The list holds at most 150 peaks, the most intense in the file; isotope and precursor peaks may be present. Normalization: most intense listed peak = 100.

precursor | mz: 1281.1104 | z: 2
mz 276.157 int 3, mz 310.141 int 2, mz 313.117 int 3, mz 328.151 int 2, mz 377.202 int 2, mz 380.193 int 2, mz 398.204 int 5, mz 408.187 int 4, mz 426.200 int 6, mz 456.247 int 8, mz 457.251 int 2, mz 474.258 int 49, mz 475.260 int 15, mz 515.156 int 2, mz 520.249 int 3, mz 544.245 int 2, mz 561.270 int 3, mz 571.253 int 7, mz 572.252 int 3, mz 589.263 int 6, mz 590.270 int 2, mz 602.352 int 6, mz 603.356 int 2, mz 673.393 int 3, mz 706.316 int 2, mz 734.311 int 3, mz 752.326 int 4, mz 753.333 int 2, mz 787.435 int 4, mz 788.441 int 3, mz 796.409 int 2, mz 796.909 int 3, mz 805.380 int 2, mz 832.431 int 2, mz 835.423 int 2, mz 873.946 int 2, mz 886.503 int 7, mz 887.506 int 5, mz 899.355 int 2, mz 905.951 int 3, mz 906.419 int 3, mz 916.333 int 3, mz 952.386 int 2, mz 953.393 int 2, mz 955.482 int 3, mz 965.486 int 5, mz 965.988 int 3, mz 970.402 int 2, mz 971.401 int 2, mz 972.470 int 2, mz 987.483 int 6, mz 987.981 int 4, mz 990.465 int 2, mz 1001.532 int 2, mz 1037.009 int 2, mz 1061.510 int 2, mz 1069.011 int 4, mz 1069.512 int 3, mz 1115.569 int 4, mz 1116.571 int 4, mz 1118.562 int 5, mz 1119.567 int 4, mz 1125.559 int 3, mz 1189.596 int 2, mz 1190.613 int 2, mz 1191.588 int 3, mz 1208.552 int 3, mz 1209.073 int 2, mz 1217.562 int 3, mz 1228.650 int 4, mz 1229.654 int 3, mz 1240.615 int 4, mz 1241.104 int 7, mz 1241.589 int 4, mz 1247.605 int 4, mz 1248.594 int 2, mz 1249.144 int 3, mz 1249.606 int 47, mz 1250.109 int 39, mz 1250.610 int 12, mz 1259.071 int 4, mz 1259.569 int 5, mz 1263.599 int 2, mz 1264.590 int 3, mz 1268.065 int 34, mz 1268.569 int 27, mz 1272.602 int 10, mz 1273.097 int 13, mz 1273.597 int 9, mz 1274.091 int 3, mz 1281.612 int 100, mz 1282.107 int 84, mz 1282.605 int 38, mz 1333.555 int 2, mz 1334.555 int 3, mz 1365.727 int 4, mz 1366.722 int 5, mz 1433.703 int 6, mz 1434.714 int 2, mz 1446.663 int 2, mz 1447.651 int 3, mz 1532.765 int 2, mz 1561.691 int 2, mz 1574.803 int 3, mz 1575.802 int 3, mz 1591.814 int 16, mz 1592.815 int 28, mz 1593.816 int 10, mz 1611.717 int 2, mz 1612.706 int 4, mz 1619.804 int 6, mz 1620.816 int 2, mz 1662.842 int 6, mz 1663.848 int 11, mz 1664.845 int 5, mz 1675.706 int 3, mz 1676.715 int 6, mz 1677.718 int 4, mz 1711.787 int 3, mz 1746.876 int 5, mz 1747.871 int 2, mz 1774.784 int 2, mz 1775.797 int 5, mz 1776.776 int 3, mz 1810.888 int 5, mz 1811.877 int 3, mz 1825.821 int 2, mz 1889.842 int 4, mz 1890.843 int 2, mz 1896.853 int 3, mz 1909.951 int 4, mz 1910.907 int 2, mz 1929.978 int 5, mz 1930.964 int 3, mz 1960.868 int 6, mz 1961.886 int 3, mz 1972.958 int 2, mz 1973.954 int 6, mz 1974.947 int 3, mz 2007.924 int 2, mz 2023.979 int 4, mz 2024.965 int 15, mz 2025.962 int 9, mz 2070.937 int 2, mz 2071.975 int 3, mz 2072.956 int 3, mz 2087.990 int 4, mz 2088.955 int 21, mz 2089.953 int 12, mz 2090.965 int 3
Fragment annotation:
ion	m/z
y_2	276.157
y_3	377.202
y_4	474.258
y_5	602.352
y_6	673.393
y_7	787.435
y_8	886.503
y_9	1001.532
y_10	1115.569
y_11	1228.650
y_12	1365.727
y_14	1591.814
y_14(2+)	796.409
y_15	1662.842
y_17	1972.958
b_4	313.117
b_5	426.200
b_6	589.263
b_7	752.326
b_8	899.355
b_9	970.402
b_12	1333.555
b_13	1446.663
b_15	1675.706
b_16	1774.784
b_19	2087.990
y_4-H2O	456.247
y_14-NH3	1574.803
b_5-H2O	408.187
b_6-H2O	571.253
b_7-H2O	734.311
b_9-H2O	952.386
b_15-CH4SO	1611.717
b_19-NH3	2070.937
a_5	398.204
a_6	561.270
precursor-NH3(2+)	1272.602
int PTE-H2O	310.141
int PTE	328.151
int EHL	380.193
int PEHLND	706.316
y_4-H2O M+1	457.251
y_4 M+1	475.260
b_6-H2O M+1	572.252
b_6 M+1	590.270
y_5 M+1	603.356
b_7 M+1	753.333
y_7 M+1	788.441
y_14(2+) M+1	796.909
y_8 M+1	887.506
b_9-H2O M+1	953.393
b_9 M+1	971.401
y_10 M+1	1116.571
y_11 M+1	1229.654
precursor-NH3(2+) M+1	1273.097
precursor-NH3(2+) M+2	1273.597
precursor-NH3(2+) M+3	1274.091
b_12 M+1	1334.555
y_12 M+1	1366.722
y_14-NH3 M+1	1575.802
y_14 M+1	1592.815
y_14 M+2	1593.816
y_15 M+1	1663.848
y_15 M+2	1664.845
Likeliest peptide: N(-17.03)GGTLYYM(+15.99)APEHLNDVNAKPTEK
How sure: 70%

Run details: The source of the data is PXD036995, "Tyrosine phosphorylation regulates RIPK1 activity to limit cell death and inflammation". The analysed material came from Homo sapiens. Anti-Flag immunoprecipitation of overexpressed Flag-RIPK1 from HEK293T cells, SDS-PAGE, gel band excision, reduction/alkylation, in-gel trypsin digestion; nanoLC (EASY-nLC 1000, C18, 60 min) on Orbitrap Fusion, data-dependent acquisition. Experimental condition: strain: HEK293T; material: cells; genotype: overexpression of Flag-tagged human RIPK1; treatment: anti-Flag pull-down of Flag-RIPK1; extract: anti-Flag immunoprecipitate, in-gel tryptic digest. The digestion used trypsin. Fragmentation: HCD; instrument: Orbitrap Fusion.